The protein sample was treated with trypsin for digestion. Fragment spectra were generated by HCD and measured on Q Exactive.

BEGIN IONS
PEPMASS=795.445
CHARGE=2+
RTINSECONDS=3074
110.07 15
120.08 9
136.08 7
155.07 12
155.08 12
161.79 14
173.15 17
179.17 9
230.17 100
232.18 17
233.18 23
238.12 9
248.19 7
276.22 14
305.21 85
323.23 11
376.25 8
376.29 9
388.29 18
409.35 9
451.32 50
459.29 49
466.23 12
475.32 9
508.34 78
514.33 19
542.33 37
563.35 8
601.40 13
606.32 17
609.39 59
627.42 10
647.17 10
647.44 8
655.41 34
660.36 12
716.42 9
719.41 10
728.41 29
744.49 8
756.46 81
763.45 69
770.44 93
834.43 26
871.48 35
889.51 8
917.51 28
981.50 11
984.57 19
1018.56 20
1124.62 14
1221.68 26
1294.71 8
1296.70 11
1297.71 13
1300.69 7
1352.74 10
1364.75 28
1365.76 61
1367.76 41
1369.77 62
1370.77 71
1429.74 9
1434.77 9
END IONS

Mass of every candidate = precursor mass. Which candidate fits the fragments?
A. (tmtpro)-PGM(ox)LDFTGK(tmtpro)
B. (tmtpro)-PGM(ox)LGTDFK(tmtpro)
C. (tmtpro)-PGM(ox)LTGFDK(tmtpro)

The answer is A, (tmtpro)-PGM(ox)LDFTGK(tmtpro). Count of matched b and y ions: 11 for A, 6 for B and 7 for C.

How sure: near certain, 99%
Fragment assignments: immonium F (120.08); cleaved tag (305.21); y1 (451.32); b2 (459.29); y2 (508.34); b3-CH4SO (542.33); b3 (606.32); y3 (609.39); b4-CH4SO (655.41); b4 (719.41); y4 (756.46); prec-CH4SO++ (763.45); b5-CH4SO (770.44); b5 (834.43); y5 (871.48); b6-CH4SO (917.51); b6 (981.50); y6 (984.57); b7-CH4SO (1018.56); y8-CH4SO (1124.62)